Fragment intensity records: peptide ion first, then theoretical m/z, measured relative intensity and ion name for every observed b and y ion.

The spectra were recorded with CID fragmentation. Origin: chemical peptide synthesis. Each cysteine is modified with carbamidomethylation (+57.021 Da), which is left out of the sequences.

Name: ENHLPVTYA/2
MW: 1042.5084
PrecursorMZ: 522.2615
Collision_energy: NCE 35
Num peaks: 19
244.093 7 b2
253.118 312 y2
296.148 1 b5(2+)
345.682 4 b6(2+)
354.166 187 y3
381.152 14 b3
396.206 17 b7(2+)
400.719 7 y7(2+)
453.234 20 y4
477.738 999 b8(2+)
494.236 225 b4
550.287 100 y5
591.289 12 b5
663.371 15 y6
690.357 382 b6
791.405 495 b7
800.430 12 y7
914.473 2 y8
954.468 20 b8

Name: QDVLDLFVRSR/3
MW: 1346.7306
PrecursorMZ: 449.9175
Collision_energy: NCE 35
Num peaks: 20
175.119 5 y1
209.630 11 y3(2+)
244.093 18 b2
259.164 28 y4(2+)
262.151 11 y2
332.698 143 y5(2+)
343.161 14 b3
389.240 999 y6(2+)
418.252 3 y3
446.754 12 y7(2+)
456.245 1 b4
503.296 638 y8(2+)
517.320 8 y4
543.801 1 b9(2+)
552.830 331 y9(2+)
571.272 24 b5
587.317 2 b10(2+)
610.343 54 y10(2+)
664.389 8 y5
684.356 1 b6

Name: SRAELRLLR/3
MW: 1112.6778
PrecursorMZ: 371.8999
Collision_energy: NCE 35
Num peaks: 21
144.605 1 y2(2+)
158.092 6 b3(2+)
175.119 26 y1
201.147 4 y3(2+)
222.614 1 b4(2+)
244.140 13 b2
279.156 6 b5(2+)
279.198 6 y4(2+)
288.203 18 y2
315.178 19 b3
335.740 999 y5(2+)
357.206 36 b6(2+)
400.261 7 y6(2+)
401.287 38 y3
413.748 18 b7(2+)
435.780 78 y7(2+)
444.220 313 b4
470.290 30 b8(2+)
557.304 8 b5
557.388 8 y4
826.489 1 b7

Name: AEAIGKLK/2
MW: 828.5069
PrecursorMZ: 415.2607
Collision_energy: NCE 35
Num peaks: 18
147.113 274 y1
201.087 102 b2
223.160 29 y4(2+)
260.197 234 y2
272.124 168 b3
279.702 559 y5(2+)
315.221 55 y6(2+)
342.208 81 b7(2+)
379.742 317 y7(2+)
385.208 156 b4
388.292 146 y3
442.230 89 b5
445.313 48 y4
558.397 999 y5
570.325 167 b6
629.434 51 y6
683.409 438 b7
758.477 115 y7

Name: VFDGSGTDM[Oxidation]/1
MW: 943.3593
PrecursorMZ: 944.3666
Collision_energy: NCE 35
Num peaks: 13
281.080 58 y2
362.171 27 b3
382.128 113 y3
419.193 26 b4
439.149 182 y4
506.225 56 b5
526.181 196 y5
563.246 73 b6
583.203 445 y6
664.294 274 b7
698.230 760 y7
779.321 999 b8
845.298 120 y8